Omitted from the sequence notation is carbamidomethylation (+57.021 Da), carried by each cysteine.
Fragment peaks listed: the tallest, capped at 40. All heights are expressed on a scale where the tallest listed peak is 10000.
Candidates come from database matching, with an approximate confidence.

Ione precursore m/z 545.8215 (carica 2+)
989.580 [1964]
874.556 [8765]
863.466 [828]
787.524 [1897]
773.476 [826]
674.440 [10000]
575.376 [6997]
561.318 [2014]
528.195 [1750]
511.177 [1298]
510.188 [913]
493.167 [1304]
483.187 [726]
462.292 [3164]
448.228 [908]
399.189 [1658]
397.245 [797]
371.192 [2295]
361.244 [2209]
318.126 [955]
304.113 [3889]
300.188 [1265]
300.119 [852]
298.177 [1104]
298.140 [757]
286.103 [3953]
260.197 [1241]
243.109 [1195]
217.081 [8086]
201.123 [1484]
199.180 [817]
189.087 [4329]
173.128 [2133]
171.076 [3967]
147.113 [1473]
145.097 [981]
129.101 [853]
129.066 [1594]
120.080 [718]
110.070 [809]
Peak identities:
147.113	y1 +K
260.197	y2 +L
361.244	y3 +T
462.292	y4 +T
575.376	y5 +L
674.440	y6 +V
787.524	y7 +L
874.556	y8 +S
989.580	y9 +D
217.081	b2 +TD
304.113	b3 +S
129.101	y1-H2O
286.103	b3-H2O
399.189	b4-H2O
189.087	a2
173.128	int. SL-CO
201.123	int. SL
300.188	int. SLV
Best hit: TDSLVLTTLK (99%)
Mods: none; Calculated monoisotopic mass: 1089.6281 Da; Mass error: +0.3 ppm; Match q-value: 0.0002; Measured neutral mass: 1089.628 Da

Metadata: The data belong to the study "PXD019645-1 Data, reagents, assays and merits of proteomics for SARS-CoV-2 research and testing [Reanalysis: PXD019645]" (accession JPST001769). Digested with trypsin. Spectrometer: Orbitrap Fusion Lumos.